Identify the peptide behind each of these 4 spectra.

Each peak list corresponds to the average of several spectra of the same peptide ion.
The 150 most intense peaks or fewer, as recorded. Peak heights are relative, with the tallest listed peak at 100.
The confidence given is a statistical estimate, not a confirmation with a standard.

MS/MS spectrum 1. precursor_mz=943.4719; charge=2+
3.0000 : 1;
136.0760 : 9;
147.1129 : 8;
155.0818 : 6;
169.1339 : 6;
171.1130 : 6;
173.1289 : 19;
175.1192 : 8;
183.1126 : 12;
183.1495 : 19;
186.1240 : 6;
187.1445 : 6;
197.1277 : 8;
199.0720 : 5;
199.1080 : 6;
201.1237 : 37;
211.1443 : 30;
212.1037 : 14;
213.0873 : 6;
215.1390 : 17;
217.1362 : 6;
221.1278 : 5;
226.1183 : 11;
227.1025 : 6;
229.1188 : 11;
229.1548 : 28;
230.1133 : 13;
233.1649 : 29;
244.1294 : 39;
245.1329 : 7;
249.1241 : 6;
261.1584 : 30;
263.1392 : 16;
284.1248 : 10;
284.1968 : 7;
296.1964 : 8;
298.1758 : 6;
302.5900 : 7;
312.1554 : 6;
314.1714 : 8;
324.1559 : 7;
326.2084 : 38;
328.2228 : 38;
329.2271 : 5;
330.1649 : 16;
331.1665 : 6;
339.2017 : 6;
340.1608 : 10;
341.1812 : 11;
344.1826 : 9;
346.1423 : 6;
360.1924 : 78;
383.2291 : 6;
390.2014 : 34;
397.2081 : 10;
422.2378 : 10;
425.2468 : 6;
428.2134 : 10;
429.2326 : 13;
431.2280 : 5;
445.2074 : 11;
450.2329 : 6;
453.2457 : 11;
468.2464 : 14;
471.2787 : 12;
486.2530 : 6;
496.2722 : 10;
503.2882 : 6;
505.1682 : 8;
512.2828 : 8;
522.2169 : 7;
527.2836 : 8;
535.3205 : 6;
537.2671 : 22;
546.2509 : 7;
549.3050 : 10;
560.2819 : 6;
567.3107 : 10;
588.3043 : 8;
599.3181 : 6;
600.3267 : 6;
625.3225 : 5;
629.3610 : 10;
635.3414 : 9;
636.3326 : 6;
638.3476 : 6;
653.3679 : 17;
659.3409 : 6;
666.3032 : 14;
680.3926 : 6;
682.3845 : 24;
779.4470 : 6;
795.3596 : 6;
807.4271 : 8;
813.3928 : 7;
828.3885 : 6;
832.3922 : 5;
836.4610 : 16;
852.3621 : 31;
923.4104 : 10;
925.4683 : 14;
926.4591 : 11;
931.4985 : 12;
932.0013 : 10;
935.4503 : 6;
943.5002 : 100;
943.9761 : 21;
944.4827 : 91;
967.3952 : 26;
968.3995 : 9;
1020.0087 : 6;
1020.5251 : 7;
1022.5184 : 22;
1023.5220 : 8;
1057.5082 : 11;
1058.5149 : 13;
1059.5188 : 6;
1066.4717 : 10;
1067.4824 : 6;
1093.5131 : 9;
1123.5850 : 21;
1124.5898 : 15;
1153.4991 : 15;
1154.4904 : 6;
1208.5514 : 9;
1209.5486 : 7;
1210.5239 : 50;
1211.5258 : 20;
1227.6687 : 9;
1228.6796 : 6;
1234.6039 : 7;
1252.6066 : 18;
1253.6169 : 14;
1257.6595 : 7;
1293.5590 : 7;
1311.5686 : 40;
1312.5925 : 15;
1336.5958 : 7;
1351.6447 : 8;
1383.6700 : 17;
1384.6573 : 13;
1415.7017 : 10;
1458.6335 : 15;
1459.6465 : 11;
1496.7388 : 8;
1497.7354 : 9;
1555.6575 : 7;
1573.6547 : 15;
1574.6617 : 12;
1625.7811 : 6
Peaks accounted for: 147.1129 = y(1), 779.4470 = y(6), 836.4610 = y(7), 1022.5184 = y(9), 1123.5850 = y(10), 1252.6066 = y(11), 1383.6700 = y(12), 1496.7388 = y(13), 1625.7811 = y(14), 813.3928 = y(14)^2+, 261.1584 = b(2), 390.2014 = b(3), 503.2882 = b(4), 1234.6039 = y(11)-H2O, 233.1649 = a(2), 1023.5220 = y(9) M+1, 1124.5898 = y(10) M+1, 1253.6169 = y(11) M+1, 1384.6573 = y(12) M+1, 1497.7354 = y(13) M+1
Ranked matches: {"FIELMETGEGSELFRK": "almost certain, 99%"}
Intensity explained: 15%; Stretches of unproven order: F1-I2, G8-E9, S11-R15

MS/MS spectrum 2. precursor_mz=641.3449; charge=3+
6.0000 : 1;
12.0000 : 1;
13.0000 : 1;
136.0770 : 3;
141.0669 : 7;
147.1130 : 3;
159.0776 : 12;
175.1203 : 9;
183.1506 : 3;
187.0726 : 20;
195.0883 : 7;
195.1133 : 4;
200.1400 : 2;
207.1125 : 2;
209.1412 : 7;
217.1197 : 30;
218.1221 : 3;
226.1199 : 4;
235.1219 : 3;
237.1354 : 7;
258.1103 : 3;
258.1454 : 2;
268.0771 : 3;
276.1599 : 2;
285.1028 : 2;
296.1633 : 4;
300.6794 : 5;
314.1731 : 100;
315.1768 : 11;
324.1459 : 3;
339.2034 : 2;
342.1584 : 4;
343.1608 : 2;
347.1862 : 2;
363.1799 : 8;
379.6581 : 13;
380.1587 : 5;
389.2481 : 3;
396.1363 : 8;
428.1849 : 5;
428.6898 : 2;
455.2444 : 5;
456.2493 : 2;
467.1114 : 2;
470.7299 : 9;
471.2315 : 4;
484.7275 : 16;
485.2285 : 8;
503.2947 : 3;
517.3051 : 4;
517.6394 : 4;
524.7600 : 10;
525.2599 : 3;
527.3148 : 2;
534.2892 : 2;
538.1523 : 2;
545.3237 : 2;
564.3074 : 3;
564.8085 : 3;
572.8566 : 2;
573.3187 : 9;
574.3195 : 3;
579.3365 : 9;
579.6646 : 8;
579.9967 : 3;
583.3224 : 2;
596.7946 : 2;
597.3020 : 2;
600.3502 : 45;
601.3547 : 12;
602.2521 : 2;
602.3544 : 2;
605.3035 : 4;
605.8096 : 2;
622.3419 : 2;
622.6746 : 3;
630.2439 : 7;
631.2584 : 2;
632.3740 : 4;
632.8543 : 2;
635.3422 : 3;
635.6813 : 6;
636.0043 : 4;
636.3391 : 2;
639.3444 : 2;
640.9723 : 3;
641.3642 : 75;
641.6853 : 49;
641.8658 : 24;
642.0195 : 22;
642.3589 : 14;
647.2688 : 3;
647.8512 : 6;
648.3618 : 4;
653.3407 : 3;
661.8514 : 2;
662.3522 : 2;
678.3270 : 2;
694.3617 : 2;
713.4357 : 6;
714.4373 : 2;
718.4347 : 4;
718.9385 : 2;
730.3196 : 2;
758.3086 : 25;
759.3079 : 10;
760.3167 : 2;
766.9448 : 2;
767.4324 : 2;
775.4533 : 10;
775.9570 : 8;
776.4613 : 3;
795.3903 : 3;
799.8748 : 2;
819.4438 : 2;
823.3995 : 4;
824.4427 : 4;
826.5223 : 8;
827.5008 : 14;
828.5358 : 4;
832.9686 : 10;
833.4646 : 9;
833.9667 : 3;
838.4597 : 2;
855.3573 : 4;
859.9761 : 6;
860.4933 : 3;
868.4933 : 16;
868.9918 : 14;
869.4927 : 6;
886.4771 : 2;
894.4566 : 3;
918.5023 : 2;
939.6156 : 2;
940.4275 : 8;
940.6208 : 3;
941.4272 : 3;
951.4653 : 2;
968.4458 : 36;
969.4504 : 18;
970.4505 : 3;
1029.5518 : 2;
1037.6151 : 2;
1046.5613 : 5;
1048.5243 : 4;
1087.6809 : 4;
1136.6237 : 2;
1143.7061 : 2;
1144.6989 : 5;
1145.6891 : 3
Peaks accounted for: 175.1203 = y(1), 389.2481 = y(3), 503.2947 = y(4), 600.3502 = y(5), 300.6794 = y(5)^2+, 713.4357 = y(6), 1037.6151 = y(9), 718.4347 = y(13)^2+, 775.4533 = y(14)^2+, 832.9686 = y(15)^2+, 868.4933 = y(16)^2+, 579.3365 = y(16)^3+, 622.3419 = y(17)^3+, 187.0726 = b(2), 258.1103 = b(3), 605.3035 = b(12)^2+, 661.8514 = b(13)^2+, 583.3224 = y(5)-NH3, 766.9448 = y(14)-NH3^2+, 859.9761 = y(16)-NH3^2+, 596.7946 = b(12)-NH3^2+, 653.3407 = b(13)-NH3^2+, 159.0776 = a(2), 635.3422 = parent-H2O^3+, 635.6813 = parent-NH3^3+, 579.6646 = y(16)^3+ M+1, 579.9967 = y(16)^3+ M+2, 597.3020 = b(12)-NH3^2+ M+1, 601.3547 = y(5) M+1, 602.3544 = y(5) M+2, 605.8096 = b(12)^2+ M+1, 622.6746 = y(17)^3+ M+1, 662.3522 = b(13)^2+ M+1, 714.4373 = y(6) M+1, 718.9385 = y(13)^2+ M+1, 775.9570 = y(14)^2+ M+1, 776.4613 = y(14)^2+ M+2, 833.4646 = y(15)^2+ M+1, 833.9667 = y(15)^2+ M+2, 868.9918 = y(16)^2+ M+1, 869.4927 = y(16)^2+ M+2
Ranked matches: {"GEADNGRKGPLNLPNLTR": "almost certain, 99%"}
Intensity explained: 25%; Stretches of unproven order: G6-G9, P10-N12, L16-T17

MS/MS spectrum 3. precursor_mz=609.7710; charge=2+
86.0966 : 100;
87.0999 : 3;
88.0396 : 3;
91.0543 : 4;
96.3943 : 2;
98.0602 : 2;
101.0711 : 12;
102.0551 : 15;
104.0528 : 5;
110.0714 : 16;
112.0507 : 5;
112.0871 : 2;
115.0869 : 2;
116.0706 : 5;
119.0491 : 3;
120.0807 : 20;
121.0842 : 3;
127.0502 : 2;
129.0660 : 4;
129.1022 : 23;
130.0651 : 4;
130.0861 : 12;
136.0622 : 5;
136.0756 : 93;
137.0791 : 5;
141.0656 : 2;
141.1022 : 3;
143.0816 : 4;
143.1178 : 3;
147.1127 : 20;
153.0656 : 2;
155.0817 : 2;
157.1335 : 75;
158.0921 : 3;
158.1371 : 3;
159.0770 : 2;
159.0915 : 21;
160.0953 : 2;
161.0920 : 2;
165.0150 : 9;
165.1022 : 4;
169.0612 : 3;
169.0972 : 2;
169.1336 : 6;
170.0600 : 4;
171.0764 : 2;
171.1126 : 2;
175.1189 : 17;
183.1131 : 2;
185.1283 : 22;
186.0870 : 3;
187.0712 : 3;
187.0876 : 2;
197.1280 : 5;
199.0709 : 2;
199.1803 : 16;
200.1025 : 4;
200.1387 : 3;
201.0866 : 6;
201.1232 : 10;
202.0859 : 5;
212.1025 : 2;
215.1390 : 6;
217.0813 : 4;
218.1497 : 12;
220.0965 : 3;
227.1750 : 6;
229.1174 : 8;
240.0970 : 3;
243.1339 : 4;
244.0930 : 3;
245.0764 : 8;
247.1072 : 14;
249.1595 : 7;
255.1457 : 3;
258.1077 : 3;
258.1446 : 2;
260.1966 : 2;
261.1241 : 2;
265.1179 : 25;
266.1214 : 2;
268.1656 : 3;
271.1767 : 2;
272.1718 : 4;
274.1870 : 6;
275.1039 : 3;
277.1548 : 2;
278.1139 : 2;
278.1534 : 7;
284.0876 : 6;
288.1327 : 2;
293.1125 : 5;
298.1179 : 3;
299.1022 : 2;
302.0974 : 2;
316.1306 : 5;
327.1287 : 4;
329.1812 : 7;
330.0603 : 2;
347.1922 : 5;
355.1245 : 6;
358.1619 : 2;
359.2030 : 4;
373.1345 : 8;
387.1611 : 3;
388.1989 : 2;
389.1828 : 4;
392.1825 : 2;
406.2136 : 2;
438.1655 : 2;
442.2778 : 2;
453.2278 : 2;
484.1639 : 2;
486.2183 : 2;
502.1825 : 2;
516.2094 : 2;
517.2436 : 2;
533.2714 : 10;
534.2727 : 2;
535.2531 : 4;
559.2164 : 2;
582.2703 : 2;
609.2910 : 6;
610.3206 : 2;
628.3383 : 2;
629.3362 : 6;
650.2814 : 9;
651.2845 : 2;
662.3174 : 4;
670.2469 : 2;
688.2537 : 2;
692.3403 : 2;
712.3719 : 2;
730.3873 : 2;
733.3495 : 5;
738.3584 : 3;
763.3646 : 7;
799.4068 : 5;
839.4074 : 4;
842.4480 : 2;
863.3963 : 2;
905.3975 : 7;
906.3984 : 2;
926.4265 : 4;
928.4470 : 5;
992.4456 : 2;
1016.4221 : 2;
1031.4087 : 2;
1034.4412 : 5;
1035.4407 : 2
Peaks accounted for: 147.1127 = y(1), 278.1534 = y(2), 406.2136 = y(3), 535.2531 = y(4), 650.2814 = y(5), 763.3646 = y(6), 926.4265 = y(7), 293.1125 = b(2), 129.1022 = y(1)-H2O, 130.0861 = y(1)-NH3, 261.1241 = y(2)-NH3, 388.1989 = y(3)-H2O, 389.1828 = y(3)-NH3, 517.2436 = y(4)-H2O, 275.1039 = b(2)-H2O, 438.1655 = b(3)-H2O, 102.0551 = a(1), 265.1179 = a(2), 355.1245 = internal N[+0.9840]EQ-H2O, 358.1619 = internal LN[+0.9840]E, 373.1345 = internal N[+0.9840]EQ, 392.1825 = internal YLN[+0.9840], 486.2183 = internal LN[+0.9840]EQ, 86.0966 = imm(L/I), 101.0711 = imm(Q), 104.0528 = imm(M), 136.0756 = imm(Y), 87.0999 = imm(L/I) M+1, 137.0791 = imm(Y) M+1, 266.1214 = a(2) M+1, 651.2845 = y(5) M+1
Ranked matches: {"EYYLN[+0.9840]EQMK": "almost certain, 99%"}
Intensity explained: 40%; Stretches of unproven order: E1-Y2

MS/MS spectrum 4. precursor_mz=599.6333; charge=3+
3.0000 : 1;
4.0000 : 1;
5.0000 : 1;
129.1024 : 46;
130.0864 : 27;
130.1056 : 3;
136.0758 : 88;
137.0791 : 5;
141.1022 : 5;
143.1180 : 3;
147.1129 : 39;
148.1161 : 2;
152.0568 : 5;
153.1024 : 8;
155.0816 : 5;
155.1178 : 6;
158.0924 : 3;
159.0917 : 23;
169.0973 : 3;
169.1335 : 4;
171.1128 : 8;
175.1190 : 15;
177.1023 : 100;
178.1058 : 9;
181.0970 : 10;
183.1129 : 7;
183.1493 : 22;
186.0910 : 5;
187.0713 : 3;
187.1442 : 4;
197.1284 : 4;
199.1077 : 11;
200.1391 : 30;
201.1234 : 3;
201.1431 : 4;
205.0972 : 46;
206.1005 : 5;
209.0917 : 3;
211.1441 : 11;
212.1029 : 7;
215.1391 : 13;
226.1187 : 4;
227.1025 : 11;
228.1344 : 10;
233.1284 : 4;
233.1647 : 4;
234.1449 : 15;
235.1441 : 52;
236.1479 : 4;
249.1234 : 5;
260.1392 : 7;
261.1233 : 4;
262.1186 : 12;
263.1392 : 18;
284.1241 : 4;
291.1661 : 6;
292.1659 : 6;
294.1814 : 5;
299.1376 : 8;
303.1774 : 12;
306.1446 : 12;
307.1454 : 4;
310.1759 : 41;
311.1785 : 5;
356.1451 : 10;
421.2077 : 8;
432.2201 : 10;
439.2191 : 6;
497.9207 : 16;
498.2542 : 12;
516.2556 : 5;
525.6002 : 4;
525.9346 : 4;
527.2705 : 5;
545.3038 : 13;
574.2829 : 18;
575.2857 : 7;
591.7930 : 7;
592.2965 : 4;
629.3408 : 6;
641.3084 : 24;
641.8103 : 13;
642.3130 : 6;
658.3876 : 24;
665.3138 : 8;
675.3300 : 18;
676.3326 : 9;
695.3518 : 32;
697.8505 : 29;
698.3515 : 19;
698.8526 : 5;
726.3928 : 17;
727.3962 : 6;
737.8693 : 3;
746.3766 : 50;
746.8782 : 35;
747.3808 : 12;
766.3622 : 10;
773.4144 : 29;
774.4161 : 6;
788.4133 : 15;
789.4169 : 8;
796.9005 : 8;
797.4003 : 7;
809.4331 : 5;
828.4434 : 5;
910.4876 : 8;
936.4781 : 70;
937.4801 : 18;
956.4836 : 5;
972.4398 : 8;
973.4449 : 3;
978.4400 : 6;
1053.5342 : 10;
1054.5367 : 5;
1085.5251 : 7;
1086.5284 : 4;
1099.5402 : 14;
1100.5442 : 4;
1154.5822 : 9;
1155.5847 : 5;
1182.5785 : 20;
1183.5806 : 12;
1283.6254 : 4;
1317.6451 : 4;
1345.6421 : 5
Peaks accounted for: 147.1129 = y(1), 310.1759 = y(2), 439.2191 = y(3), 665.3138 = y(5), 766.3622 = y(6), 978.4400 = y(8), 641.3084 = y(10)^2+, 697.8505 = y(11)^2+, 746.3766 = y(12)^2+, 497.9207 = y(12)^3+, 796.9005 = y(13)^2+, 205.0972 = b(2), 306.1446 = b(3), 129.1024 = y(1)-H2O, 130.0864 = y(1)-NH3, 292.1659 = y(2)-H2O, 421.2077 = y(3)-H2O, 737.8693 = y(12)-NH3^2+, 177.1023 = a(2), 356.1451 = internal PEE, 516.2556 = internal FRPD, 726.3928 = internal PLFRPD, 136.0758 = imm(Y), 130.1056 = y(1)-H2O M+1, 137.0791 = imm(Y) M+1, 148.1161 = y(1) M+1, 178.1058 = a(2) M+1, 206.1005 = b(2) M+1, 307.1454 = b(3) M+1, 311.1785 = y(2) M+1, 498.2542 = y(12)^3+ M+1, 641.8103 = y(10)^2+ M+1, 642.3130 = y(10)^2+ M+2, 698.3515 = y(11)^2+ M+1, 698.8526 = y(11)^2+ M+2, 727.3962 = internal PLFRPD M+1, 746.8782 = y(12)^2+ M+1, 747.3808 = y(12)^2+ M+2, 797.4003 = y(13)^2+ M+1
Ranked matches: {"GFTPLFRPDTPEEYK": "almost certain, 99%"}
Intensity explained: 47%; Stretches of unproven order: G1-F2, F6-R7, P8-D9, P11-E12

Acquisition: The sample was obtained from Escherichia coli. The technique used to fragment the peptides was HCD.